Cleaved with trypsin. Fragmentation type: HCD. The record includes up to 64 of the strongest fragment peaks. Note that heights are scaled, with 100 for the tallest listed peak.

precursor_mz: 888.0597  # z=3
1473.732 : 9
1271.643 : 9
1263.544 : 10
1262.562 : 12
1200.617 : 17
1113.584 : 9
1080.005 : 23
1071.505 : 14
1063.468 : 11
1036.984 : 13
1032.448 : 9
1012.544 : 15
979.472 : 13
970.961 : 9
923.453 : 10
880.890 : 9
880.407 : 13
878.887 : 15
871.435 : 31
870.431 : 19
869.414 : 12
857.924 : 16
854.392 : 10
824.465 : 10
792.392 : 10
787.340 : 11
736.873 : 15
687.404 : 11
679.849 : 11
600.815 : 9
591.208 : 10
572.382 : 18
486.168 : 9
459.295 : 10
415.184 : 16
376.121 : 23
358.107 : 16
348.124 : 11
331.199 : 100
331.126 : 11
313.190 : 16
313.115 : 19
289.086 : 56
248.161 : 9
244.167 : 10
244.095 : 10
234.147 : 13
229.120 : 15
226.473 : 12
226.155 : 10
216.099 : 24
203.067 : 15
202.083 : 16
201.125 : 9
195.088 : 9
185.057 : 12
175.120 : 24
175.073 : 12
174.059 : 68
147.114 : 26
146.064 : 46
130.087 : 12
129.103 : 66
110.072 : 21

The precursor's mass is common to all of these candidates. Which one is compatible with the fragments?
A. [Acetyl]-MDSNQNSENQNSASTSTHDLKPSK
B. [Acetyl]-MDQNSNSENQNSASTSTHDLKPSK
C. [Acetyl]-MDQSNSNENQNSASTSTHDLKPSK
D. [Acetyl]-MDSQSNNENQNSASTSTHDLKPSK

D - [Acetyl]-MDSQSNNENQNSASTSTHDLKPSK.

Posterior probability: 99%
Annotation:
| m/z | ion |
|---|---|
| 331.199 | y(3) |
| 174.059 | b(1) |
| 129.103 | y(1)-H2O |
| 289.086 | b(2) |
| 146.064 | a(1) |
| 147.114 | y(1) |
| 216.099 | internal SQ |
| 376.121 | b(3) |
| 1080.005 | y(20)^2+ |
| 110.072 | Imm-H |
| 313.115 | internal DSQ-H2O |
| 572.382 | y(5) |
| 1200.617 | y(11) |
| 202.083 | internal SN |
| 358.107 | b(3)-H2O |
| 857.924 | y(16)^2+ |
| 313.190 | y(3)-H2O |
| 203.067 | internal DS |
| 1012.544 | y(9) |
| 736.873 | y(14)^2+ |
| 229.120 | internal DL |
| 1071.505 | y(20)-NH3^2+ |
| 979.472 | y(18)^2+ |
| 234.147 | y(2) |
| 185.057 | internal DS-H2O |
| 175.073 | internal DS-CO |
| 130.087 | y(1)-NH3 |
| 679.849 | y(13)^2+ |
| 331.126 | internal DSQ |
| 687.404 | y(6) |
| 348.124 | a(3) |
| 226.155 | internal KP |
| 459.295 | y(4) |
| 591.208 | b(5) |
| 244.095 | internal NE |
| 824.465 | y(7) |
| 792.392 | y(15)-NH3^2+ |
| 486.168 | b(4)-H2O |
| 1271.643 | y(12) |
| 1113.584 | y(10) |
| 970.961 | y(18)-NH3^2+ |
| 600.815 | y(11)^2+ |
| 201.125 | internal DL-CO |